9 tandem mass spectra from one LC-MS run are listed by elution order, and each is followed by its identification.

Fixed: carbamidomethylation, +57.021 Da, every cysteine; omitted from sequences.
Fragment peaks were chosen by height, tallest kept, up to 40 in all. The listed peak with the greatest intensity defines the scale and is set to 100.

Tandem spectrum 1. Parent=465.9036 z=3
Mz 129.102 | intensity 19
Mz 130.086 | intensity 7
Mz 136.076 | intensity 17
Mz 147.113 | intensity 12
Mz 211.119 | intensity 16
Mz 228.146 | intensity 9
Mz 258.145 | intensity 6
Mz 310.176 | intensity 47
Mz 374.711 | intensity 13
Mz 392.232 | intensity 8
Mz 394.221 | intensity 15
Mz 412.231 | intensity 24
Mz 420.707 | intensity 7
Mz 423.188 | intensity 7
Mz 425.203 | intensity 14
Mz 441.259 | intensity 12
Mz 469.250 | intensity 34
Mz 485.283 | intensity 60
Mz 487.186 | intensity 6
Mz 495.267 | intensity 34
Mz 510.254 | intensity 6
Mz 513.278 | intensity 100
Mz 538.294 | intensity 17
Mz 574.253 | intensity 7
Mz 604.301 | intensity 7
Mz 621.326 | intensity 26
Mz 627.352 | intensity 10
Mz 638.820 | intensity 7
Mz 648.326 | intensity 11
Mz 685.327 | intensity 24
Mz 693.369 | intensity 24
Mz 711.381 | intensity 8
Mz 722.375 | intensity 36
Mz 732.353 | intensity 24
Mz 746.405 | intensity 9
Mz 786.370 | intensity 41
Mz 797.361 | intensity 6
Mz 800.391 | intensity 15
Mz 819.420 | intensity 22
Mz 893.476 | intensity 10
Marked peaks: y1 +K (147.113), y2 +Y (310.176), y3 +D (425.203), y4 +L (538.294), y5 +M(ox) (685.327), y6 +T (786.370), b2 +AR (228.146), b4 +PS (412.231), b5 +T (513.278), b7 +PT (711.381), y1-H2O (129.102), y1-NH3 (130.086), y5-CH4SO (621.326), y6-CH4SO (722.375), y7-CH4SO (819.420), b2-NH3 (211.119), b4-H2O (394.221), b5-H2O (495.267), b7-H2O (693.369), b8-H2O^2 (420.707), a5 (485.283), int PTM(ox)LD (574.253), Y immonium (136.076)
Assignment: ARPSTPTM(ox)LDYK (99%)
Elemental formula: C60H98N16O20S
Mass error: +1.8 ppm
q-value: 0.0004
Neutral mass: 1394.689 Da

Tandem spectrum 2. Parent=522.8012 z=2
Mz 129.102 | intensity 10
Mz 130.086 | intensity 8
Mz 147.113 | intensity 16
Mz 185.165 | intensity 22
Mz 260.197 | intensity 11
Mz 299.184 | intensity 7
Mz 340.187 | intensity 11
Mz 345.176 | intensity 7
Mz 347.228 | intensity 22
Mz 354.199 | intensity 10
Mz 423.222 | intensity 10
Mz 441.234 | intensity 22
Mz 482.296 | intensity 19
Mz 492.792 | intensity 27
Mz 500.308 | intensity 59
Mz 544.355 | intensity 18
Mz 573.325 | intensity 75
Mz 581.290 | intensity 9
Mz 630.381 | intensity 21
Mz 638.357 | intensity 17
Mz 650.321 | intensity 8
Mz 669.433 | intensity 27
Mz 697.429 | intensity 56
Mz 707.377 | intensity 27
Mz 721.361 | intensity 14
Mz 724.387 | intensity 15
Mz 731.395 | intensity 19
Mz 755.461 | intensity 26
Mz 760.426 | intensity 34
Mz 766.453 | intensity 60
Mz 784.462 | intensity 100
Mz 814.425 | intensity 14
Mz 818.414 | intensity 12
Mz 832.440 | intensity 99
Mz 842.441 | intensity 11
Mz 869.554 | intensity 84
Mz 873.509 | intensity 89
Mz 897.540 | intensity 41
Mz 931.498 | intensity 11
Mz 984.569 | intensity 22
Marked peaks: y1 +K (147.113), y5 (573.325), y7 +GT (731.395), y8 +T (832.440), y1-H2O (129.102), y1-NH3 (130.086), y3-H2O (345.176), y8-H2O (814.425), a2 (185.165), int PLE (340.187), int TPLE (441.234)
Assignment: LVTGTPLESK (99%)
Elemental formula: C46H81N11O16
Mass error: +1.5 ppm
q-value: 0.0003
Neutral mass: 1043.588 Da

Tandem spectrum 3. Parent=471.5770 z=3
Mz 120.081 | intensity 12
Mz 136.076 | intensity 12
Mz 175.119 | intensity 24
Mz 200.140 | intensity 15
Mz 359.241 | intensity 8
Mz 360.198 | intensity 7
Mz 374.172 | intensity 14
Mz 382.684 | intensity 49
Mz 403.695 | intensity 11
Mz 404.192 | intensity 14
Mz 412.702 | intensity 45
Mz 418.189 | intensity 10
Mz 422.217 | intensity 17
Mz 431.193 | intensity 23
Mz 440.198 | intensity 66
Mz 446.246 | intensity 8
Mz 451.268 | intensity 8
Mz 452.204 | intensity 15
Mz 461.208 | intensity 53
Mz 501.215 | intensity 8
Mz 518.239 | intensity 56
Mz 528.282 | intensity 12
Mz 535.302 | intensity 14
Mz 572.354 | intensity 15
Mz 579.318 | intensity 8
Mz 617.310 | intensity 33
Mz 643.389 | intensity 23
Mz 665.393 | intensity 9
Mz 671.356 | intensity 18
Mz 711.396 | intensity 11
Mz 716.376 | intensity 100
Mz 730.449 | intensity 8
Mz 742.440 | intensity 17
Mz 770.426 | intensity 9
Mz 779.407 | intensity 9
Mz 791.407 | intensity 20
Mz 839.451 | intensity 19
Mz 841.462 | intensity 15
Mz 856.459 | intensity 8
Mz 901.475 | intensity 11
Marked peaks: y5 (579.318), y7 +PD (791.407), b4 (422.217), b5 +L (535.302), b7^2 +SP (360.198), F immonium (120.081)
Assignment: HAVNLSPDVGFEK (90%)
Elemental formula: C63H97N17O20
Mass error: -0.3 ppm
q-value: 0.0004
Neutral mass: 1411.709 Da

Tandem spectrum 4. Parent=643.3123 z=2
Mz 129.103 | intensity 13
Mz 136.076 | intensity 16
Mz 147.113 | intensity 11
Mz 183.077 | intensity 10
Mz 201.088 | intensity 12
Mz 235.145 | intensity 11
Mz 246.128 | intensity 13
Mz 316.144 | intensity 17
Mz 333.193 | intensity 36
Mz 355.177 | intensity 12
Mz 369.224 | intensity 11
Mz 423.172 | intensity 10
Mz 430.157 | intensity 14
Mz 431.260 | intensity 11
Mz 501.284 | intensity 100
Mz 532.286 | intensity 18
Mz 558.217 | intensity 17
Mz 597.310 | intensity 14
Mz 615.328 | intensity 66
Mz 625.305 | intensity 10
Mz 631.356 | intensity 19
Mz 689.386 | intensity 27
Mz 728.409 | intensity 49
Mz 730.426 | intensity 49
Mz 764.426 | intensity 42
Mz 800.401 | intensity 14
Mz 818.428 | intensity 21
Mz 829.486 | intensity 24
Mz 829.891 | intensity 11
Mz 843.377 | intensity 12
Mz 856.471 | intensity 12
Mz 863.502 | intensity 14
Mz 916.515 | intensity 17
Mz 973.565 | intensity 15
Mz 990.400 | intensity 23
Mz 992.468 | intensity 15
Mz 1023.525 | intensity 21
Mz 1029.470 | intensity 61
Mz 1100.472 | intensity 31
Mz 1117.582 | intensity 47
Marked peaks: y1 +K (147.113), y2 +W (333.193), y4 +PA (501.284), y5 +N (615.328), y6 +I (728.409), y7 +Q (856.471), b2 +(ac)-SA (201.088), b4 +DN (430.157), b5 +Q (558.217), y1-H2O (129.103), b2-H2O (183.077), int PAW (355.177)
Assignment: (ac)-SADNQINPAWK (99%)
Elemental formula: C56H84N16O19
Mass error: +0.1 ppm
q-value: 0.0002
Neutral mass: 1284.610 Da
Another precursor seems to contribute: VYCVYVAVGQK/2 at m/z 643.34, with b3 (423.172), y4 (431.260), y8 (863.502), y9 (1023.525)

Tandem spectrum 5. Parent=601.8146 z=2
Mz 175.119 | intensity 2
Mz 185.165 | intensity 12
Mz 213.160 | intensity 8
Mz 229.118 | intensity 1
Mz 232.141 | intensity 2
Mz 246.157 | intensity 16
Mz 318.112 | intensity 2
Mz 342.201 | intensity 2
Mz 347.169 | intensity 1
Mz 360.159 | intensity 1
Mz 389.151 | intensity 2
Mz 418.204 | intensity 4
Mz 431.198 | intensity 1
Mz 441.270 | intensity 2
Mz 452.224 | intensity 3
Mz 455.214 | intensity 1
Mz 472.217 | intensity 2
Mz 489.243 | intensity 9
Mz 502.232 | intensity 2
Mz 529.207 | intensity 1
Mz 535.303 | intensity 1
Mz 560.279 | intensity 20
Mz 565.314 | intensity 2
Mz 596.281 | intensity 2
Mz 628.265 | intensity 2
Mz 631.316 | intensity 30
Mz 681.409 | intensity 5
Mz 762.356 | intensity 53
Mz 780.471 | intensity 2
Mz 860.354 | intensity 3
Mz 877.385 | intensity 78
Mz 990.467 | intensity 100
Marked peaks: y1 +R (175.119), y2 +A (246.157), y4 +GD (418.204), y5 +A (489.243), y6 +A (560.279), y7 +A (631.316), y8 +M (762.356), y9 +D (877.385), y10 +I (990.467), b2 +VI (213.160), b4 +ID (441.270), y5-NH3 (472.217), y9-NH3 (860.354), a2 (185.165), int ID (229.118), int DMA (318.112), int IID (342.201), int IDM (360.159), int DMAA (389.151), int IDMA (431.198)
Assignment: VIIDMAAAGDAR (99%)
Elemental formula: C50H87N15O17S
Mass error: +1.8 ppm
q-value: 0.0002
Neutral mass: 1201.615 Da

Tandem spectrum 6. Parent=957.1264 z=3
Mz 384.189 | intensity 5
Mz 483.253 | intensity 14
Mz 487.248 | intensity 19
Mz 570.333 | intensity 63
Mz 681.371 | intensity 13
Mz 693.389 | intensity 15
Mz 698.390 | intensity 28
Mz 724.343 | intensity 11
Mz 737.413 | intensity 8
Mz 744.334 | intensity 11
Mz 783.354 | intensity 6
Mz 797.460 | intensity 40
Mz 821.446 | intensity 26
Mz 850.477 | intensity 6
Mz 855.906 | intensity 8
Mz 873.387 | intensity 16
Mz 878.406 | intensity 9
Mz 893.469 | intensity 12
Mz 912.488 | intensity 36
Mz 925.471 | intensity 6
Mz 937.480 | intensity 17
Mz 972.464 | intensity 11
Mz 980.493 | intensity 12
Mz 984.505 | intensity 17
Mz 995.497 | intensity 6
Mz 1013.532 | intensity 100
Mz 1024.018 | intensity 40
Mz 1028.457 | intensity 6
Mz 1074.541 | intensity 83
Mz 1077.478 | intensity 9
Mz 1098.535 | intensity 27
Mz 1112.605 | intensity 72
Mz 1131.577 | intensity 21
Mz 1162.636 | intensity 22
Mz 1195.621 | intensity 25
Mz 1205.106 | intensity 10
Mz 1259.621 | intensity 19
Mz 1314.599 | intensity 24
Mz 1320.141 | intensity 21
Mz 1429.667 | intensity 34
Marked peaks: y5 (570.333), y6 +Q (698.390), y7 +V (797.460), y8 +D (912.488), y9 +T (1013.532), y10 +V (1112.605), b5 (483.253), b7 +PI (693.389), b8 +Q (821.446), b9 +Y (984.505), y6-NH3 (681.371), b13-H2O (1429.667)
Assignment: VPASQPIQYNFDSYM(ox)VTDVQPGQLR (90%)
Elemental formula: C127H193N33O41S
Mass error: -6.2 ppm
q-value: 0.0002
Neutral mass: 2868.357 Da

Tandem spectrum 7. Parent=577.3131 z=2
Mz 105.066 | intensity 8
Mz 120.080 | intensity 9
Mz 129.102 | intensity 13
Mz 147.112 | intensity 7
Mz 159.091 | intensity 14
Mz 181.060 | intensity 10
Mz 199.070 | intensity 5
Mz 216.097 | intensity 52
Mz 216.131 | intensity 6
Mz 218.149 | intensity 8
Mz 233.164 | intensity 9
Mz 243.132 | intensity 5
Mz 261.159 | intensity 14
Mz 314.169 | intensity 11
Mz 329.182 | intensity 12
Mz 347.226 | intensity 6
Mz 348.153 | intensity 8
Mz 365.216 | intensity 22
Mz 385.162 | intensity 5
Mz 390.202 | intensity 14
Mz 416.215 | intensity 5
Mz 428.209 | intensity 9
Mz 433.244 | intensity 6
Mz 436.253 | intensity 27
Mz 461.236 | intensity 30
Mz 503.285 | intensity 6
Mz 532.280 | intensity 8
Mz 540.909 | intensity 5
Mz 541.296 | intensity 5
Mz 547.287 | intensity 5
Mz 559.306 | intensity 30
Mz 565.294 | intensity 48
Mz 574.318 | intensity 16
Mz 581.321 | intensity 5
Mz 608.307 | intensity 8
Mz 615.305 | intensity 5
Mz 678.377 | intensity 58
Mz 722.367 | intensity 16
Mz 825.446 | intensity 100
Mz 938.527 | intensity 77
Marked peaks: y1 +K (147.112), y2 +A (218.149), y3 +F (365.216), y4 +A (436.253), y5 +E (565.294), y6 +I (678.377), y7 +F (825.446), y8 +L (938.527), b2 +SQ (216.097), b3 +L (329.182), y1-H2O (129.102), y5-H2O (547.287), b2-NH3 (199.070), int LF-CO (233.164), int IE (243.132), int LF (261.159), int IEA (314.169), int EAF (348.153), int FIE (390.202), int FIEA (461.236), int LFIE (503.285), F immonium (120.080)
Assignment: SQLFIEAFAK (99%)
Elemental formula: C55H84N12O15
Mass error: -5.4 ppm
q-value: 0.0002
Neutral mass: 1152.612 Da

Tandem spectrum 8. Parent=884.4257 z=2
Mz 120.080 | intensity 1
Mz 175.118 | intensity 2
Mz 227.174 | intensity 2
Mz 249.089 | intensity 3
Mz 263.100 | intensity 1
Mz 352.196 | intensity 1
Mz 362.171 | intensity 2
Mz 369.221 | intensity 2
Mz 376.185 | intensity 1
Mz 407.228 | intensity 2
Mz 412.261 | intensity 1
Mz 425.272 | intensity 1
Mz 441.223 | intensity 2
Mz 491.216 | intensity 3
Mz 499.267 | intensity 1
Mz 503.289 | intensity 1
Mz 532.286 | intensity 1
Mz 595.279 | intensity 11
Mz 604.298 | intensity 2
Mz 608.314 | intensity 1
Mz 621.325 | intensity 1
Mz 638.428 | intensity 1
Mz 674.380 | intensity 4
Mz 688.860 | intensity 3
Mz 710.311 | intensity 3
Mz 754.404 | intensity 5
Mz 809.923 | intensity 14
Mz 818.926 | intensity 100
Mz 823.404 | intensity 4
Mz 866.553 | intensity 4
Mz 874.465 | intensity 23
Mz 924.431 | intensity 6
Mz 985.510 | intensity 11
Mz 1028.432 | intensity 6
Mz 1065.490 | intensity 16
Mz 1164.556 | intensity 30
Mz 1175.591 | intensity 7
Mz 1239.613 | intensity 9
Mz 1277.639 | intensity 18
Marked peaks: y1 +R (175.118), y5 (595.279), y6 +D (710.311), y9 +NQL (1065.490), y10 +V (1164.556), y11 +I (1277.639), b2 +TM(ox) (249.089), b3 +L (362.171), b4 +E (491.216), b5 +I (604.298), F immonium (120.080)
Assignment: TM(ox)LEIVNQLDGFESR (99%)
Elemental formula: C75H122N20O27S
Mass error: -7.9 ppm
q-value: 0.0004
Neutral mass: 1766.837 Da

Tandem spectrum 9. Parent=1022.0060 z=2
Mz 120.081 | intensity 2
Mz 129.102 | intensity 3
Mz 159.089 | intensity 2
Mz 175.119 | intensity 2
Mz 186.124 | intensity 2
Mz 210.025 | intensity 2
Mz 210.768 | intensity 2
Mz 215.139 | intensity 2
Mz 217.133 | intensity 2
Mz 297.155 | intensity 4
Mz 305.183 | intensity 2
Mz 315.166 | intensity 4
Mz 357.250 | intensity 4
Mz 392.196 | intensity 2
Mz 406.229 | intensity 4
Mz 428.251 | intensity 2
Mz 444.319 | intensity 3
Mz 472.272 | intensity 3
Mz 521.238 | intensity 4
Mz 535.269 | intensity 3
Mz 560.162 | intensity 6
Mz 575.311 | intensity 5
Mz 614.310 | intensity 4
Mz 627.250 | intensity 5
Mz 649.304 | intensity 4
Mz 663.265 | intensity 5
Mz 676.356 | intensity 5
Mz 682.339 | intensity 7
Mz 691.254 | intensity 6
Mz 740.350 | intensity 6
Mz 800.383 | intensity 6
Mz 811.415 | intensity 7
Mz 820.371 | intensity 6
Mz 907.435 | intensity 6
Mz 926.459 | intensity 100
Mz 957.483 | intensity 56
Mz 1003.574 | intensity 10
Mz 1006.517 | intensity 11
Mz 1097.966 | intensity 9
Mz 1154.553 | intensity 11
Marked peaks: y3 +SAK (305.183), y4 +T (406.229), y5 +E (535.269), y6 +F (682.339), y8 +PF (926.459), b2 +GK (186.124), b3 +E (315.166), b4 +L (428.251), b6 +AD (614.310), y1-H2O (129.102), b3-H2O (297.155), int PFF (392.196), int PFFE (521.238), F immonium (120.081)
Assignment: GKELADEFNIPFFETSAK (99%)
Elemental formula: C94H139N21O30
Mass error: -1.1 ppm
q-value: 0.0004
Neutral mass: 2041.997 Da

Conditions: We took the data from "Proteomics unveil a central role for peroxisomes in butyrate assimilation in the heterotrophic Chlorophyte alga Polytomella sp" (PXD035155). The biological material was derived from Polytomella sp. SAG 198.80. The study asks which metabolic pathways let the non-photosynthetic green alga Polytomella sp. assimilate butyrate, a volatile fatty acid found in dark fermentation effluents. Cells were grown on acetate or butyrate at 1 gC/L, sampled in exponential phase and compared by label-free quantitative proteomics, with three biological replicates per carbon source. The sample: strain: SAG 198.80; material: cells; medium: HAP medium with acetate (1 gC/L); time: exponential growth phase. Proteolysis was carried out with trypsin. Measured on Q Exactive HF.